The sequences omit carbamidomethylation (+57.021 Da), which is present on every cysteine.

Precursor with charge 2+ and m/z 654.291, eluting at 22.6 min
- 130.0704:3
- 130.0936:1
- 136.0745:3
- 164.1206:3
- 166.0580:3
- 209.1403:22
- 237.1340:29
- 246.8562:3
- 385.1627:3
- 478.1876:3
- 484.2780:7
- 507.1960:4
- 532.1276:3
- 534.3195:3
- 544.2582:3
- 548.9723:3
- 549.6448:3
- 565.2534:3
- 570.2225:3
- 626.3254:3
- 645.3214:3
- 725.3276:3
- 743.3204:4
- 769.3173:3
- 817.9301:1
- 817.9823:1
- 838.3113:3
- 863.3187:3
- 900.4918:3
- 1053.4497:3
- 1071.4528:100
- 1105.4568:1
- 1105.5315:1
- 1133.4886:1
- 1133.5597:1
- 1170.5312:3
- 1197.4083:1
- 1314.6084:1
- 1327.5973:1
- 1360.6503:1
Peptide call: HVPMYDEMASK (90%)
Modified residues: none | Molecular formula: C56H86N14O18S2 | Monoisotopic mass: 1306.5686 Da | Matched intensity: 66% | Bonds covered: 3 of 10 | Order taken from the database: P3-D6, E7-K11
Fragment assignments:
- 130.0704:3 "unassigned"
- 130.0936:1 "unassigned"
- 136.0745:3 "immonium Y"
- 164.1206:3 "unassigned"
- 166.0580:3 "unassigned"
- 209.1403:22 "a2"
- 237.1340:29 "b2"
- 246.8562:3 "unassigned"
- 385.1627:3 "unassigned"
- 478.1876:3 "unassigned"
- 484.2780:7 "unassigned"
- 507.1960:4 "unassigned"
- 532.1276:3 "unassigned"
- 534.3195:3 "unassigned"
- 544.2582:3 "unassigned"
- 548.9723:3 "unassigned"
- 549.6448:3 "unassigned"
- 565.2534:3 "unassigned"
- 570.2225:3 "unassigned"
- 626.3254:3 "unassigned"
- 645.3214:3 "unassigned"
- 725.3276:3 "unassigned"
- 743.3204:4 "b6"
- 769.3173:3 "unassigned"
- 817.9301:1 "unassigned"
- 817.9823:1 "unassigned"
- 838.3113:3 "unassigned"
- 863.3187:3 "unassigned"
- 900.4918:3 "unassigned"
- 1053.4497:3 "y9-H2O"
- 1071.4528:100 "y9"
- 1105.4568:1 "unassigned"
- 1105.5315:1 "unassigned"
- 1133.4886:1 "unassigned"
- 1133.5597:1 "unassigned"
- 1170.5312:3 "y10"
- 1197.4083:1 "unassigned"
- 1314.6084:1 "unassigned"
- 1327.5973:1 "unassigned"
- 1360.6503:1 "unassigned"

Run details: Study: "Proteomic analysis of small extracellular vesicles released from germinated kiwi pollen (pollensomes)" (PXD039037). The sample was obtained from Actinidia chinensis. Enzymatic digestion was performed using trypsin. Mass spectrometer used: TripleTOF 6600.